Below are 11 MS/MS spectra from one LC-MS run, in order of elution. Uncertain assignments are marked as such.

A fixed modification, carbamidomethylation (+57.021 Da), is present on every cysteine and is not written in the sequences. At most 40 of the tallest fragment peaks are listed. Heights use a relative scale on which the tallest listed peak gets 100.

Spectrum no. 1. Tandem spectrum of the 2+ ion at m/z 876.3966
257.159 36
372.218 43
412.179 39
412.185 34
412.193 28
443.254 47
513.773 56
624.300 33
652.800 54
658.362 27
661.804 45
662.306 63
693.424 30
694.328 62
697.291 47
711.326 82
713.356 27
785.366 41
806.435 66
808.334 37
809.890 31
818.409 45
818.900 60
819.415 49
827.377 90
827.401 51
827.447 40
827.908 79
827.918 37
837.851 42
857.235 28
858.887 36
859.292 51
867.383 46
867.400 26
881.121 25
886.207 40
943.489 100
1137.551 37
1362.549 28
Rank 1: S[Phospho]PGSTPTTPTSSQAPQK
Conf.: doubtful, 35%
Alternatives: SPGSTPTT[Phospho]PTSSQAPQK (doubtful, 25%); SPGS[Phospho]TPTTPTSSQAPQK (doubtful, 10%); SPGSTPT[Phospho]TPTSSQAPQK (doubtful, 10%)
Positional isomers that this scan does not fully resolve.
Ions assigned, assuming the first: 257.16 [y2-18]; 372.22 [y3]; 412.19 [b5-98]; 443.25 [y4]; 513.77 [y10-18(2+)]; 658.36 [y6]; 711.33 [b8-98]; 827.40 [p-98(2+)]; 827.91 [p-98(2+) M+1]; 867.38 [p-18(2+)]; 943.49 [y9]; 1362.55 [b14-18]

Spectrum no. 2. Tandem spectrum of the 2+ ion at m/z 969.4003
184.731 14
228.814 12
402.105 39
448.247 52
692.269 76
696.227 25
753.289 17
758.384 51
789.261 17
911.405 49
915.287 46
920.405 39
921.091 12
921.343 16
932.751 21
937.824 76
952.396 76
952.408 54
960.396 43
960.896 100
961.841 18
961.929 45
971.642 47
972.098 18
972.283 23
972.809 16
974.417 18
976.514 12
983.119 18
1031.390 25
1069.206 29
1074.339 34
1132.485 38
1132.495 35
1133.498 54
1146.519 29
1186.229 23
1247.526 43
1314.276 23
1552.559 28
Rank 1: KTGVAGEDMQDNSGTY[Phospho]GK
Conf.: tentative, 60%
Alternatives: nothing close
Ions assigned: 402.11 [GTY[Phospho] internal]; 692.27 [y6]; 920.41 [p-98(2+)]; 921.34 [y8]; 960.40 [p-18(2+)]; 960.90 [p-17(2+)]; 1031.39 [y9-18]; 1132.50 [b11]; 1552.56 [y14]

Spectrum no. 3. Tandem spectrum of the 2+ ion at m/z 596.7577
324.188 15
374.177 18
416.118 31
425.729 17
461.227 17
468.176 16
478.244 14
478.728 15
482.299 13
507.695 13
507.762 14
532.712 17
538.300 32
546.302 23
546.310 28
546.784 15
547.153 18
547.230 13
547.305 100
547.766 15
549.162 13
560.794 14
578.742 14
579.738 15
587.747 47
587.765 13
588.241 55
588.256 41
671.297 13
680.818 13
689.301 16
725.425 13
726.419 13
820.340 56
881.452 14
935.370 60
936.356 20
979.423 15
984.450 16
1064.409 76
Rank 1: KEDMTY[Phospho]AVR
Conf.: fairly confident, 95%
Alternatives: nothing close
Theoretical neutral mass: 1191.4995 Da
Bond coverage: 5 of 8
Ions assigned: 532.71 [y8(2+)]; 547.77 [p-98(2+)]; 587.75 [p-18(2+)]; 588.24 [p-17(2+)]; 588.26 [y4]; 671.30 [y5-18]; 689.30 [y5]; 820.34 [y6]; 935.37 [y7]; 1064.41 [y8]

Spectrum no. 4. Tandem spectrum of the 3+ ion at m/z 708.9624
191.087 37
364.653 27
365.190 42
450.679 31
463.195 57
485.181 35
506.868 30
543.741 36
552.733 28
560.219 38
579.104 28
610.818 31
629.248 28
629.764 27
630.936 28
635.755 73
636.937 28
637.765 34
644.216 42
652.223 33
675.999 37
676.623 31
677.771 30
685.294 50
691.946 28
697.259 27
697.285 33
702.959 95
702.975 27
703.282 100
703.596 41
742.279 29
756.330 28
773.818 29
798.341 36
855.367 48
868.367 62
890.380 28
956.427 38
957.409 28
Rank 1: SEEHCIVTEDGNQHVY[Phospho]K
Conf.: fairly confident, 90%
Alternatives: nothing close
Theoretical neutral mass: 2123.8619 Da
Bond coverage: 7 of 16
Ions assigned: 365.19 [QHV internal]; 463.20 [y7(2+)]; 629.25 [b11(2+)]; 635.76 [y10(2+)]; 636.94 [y15(3+)]; 677.77 [b12-17(2+)]; 685.29 [y11(2+)]; 702.96 [p-18(3+)]; 703.28 [p-17(3+)]; 855.37 [b7]; 868.37 [y6]; 890.38 [y14(2+)]; 956.43 [b8]

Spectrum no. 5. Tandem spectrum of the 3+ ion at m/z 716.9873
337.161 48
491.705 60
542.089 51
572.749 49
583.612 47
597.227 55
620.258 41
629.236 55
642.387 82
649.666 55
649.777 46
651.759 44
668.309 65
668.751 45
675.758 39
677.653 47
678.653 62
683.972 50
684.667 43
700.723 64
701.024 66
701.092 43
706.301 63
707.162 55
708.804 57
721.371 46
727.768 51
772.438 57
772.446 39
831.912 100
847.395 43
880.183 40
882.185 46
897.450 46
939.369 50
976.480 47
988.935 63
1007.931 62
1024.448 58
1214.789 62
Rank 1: TASETRS[Phospho]EGSEYEEIPKR
Conf.: doubtful, 25%
Alternatives: TASETRSEGSEY[Phospho]EEIPKR (doubtful, 20%); TASETRSEGS[Phospho]EYEEIPKR (doubtful, 10%); TASET[Phospho]RSEGSEYEEIPKR (doubtful, 5%)
Positional isomers that this scan does not fully resolve.
Ions assigned, assuming the first: 642.39 [y5]; 831.91 [y14-98(2+)]; 988.94 [y16(2+)]; 1024.45 [y17(2+)]

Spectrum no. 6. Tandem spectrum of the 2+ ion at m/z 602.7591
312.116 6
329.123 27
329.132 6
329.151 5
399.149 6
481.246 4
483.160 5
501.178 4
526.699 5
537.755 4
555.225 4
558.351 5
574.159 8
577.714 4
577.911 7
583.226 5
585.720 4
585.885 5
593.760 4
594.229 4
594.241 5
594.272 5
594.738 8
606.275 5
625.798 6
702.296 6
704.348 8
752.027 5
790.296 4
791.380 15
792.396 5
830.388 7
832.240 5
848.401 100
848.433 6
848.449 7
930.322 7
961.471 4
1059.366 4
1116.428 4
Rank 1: Y[Phospho]IGSVEEAEK
Conf.: fairly confident, 90%
Alternatives: nothing close
Theoretical neutral mass: 1203.5061 Da
Bond coverage: 4 of 9
Ions assigned: 329.12 [a2]; 481.25 [y9(2+)]; 483.16 [b4-18]; 501.18 [b4]; 593.76 [p-18(2+)]; 704.35 [y6]; 791.38 [y7]; 830.39 [y8-18]; 848.40 [y8]

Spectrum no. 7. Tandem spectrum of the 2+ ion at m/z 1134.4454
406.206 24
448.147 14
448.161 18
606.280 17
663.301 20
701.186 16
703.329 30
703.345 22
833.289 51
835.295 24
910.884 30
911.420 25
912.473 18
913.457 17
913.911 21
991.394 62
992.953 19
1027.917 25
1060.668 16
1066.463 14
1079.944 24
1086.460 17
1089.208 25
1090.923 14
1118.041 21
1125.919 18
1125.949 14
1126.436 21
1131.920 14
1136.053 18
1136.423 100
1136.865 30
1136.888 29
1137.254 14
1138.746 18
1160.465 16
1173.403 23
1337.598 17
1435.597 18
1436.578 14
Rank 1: SEACPCQPDSGS[Phospho]PLPAEEEK
Conf.: tentative, 50%
Alternatives: SEACPCQPDS[Phospho]GSPLPAEEEK (doubtful, 10%)
Positional isomers that this scan does not fully resolve.
Ions assigned, assuming the first: 448.15 [b4]; 833.29 [b7]; 910.88 [y16(2+)]; 912.47 [y8]; 1090.92 [y19(2+)]; 1125.92 [p-17(2+)]; 1337.60 [y13-98]; 1435.60 [y13]

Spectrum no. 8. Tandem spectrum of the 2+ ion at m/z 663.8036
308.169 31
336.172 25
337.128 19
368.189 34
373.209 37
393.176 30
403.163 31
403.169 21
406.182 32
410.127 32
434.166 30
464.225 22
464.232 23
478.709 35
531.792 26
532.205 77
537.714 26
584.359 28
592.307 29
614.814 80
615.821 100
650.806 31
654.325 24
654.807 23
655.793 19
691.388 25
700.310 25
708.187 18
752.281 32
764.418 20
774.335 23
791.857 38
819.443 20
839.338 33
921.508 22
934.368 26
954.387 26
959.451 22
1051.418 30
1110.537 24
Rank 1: SEWELKT[Phospho]PEK
Conf.: fairly confident, 90%
Alternatives: nothing close
Theoretical neutral mass: 1325.5904 Da
Bond coverage: 4 of 9
Ions assigned: 373.21 [y3]; 403.16 [b3]; 532.21 [b4]; 614.81 [p-98(2+)]; 1110.54 [y8]

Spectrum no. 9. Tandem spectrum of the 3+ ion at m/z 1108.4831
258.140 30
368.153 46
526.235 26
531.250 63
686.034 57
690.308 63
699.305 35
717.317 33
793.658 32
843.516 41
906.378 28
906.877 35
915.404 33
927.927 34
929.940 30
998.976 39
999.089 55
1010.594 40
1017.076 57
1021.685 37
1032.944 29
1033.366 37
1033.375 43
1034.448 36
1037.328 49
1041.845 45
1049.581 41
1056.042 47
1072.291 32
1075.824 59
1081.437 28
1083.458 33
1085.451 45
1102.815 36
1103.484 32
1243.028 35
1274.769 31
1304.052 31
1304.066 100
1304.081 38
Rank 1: SIVECQPDASATPGVGTADS[Phospho]PAAPTDSRDDQK
Conf.: tentative, 45%
Alternatives: SIVECQPDASATPGVGTADSPAAPTDS[Phospho]RDDQK (doubtful, 5%)
Positional isomers that this scan does not fully resolve.
Ions assigned, assuming the first: 258.14 [y2-17]; 531.25 [y9(2+)]; 699.31 [b6-18]; 717.32 [b6]; 906.38 [y17(2+)]; 906.88 [y17(2+) M+1]; 1032.94 [y20(2+)]; 1075.82 [p-98(3+)]; 1083.46 [y21(2+)]; 1102.82 [p-17(3+)]; 1304.07 [y26(2+)]

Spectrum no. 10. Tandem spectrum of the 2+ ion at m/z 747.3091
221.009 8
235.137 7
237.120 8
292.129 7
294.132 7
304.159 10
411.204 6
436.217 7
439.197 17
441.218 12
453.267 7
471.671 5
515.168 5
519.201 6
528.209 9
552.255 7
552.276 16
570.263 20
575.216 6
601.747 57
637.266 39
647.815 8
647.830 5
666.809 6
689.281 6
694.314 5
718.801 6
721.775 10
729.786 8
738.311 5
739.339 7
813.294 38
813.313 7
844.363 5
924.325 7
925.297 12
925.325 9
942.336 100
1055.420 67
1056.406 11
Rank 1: GYAFIEY[Phospho]EHER
Conf.: confident, 99%
Alternatives: nothing close
Theoretical neutral mass: 1492.6024 Da
Bond coverage: 9 of 10
Ions assigned: 292.13 [b3]; 304.16 [y2]; 411.20 [a4]; 439.20 [b4]; 441.22 [y3]; 471.67 [y6(2+)]; 519.20 [y7-18(2+)]; 528.21 [y7(2+)]; 552.26 [y4-18]; 552.28 [b5]; 570.26 [y4]; 601.75 [y8(2+)]; 637.27 [y9(2+)]; 718.80 [y10(2+)]; 738.31 [p-18(2+)]; 813.29 [y5]; 924.33 [y6-18]; 925.30 [y6-17]; 942.34 [y6]; 1055.42 [y7]

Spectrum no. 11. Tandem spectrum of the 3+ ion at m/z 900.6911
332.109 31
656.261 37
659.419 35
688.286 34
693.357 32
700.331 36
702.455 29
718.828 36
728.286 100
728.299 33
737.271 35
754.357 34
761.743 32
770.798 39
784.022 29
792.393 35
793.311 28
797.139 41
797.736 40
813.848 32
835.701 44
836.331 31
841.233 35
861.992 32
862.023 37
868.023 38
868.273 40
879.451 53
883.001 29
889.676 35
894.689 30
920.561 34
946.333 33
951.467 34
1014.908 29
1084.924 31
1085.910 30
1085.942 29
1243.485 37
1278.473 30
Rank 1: SEDSLLRNS[Phospho]DEEESAS[Phospho]ESELWK
Conf.: doubtful, 15%
Alternatives: SEDSLLRNS[Phospho]DEEES[Phospho]ASESELWK (doubtful, 10%); SEDSLLRNSDEEES[Phospho]AS[Phospho]ESELWK (doubtful, 10%); SEDSLLRNSDEEES[Phospho]ASES[Phospho]ELWK (doubtful, 10%)
Positional isomers that this scan does not fully resolve.
Ions assigned, assuming the first: 332.11 [b3]; 728.29 [b12(2+)]; 836.33 [b14(2+)]; 868.02 [p-98(3+)]; 894.69 [p-18(3+)]; 946.33 [b16-18(2+)]; 1084.92 [y17(2+)]

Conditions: Sample origin: Homo sapiens. Recorded for this sample: strain: HEK293T; material: cell lysate; extract: TiO2 phosphopeptide enrichment. Cleavage enzyme: trypsin.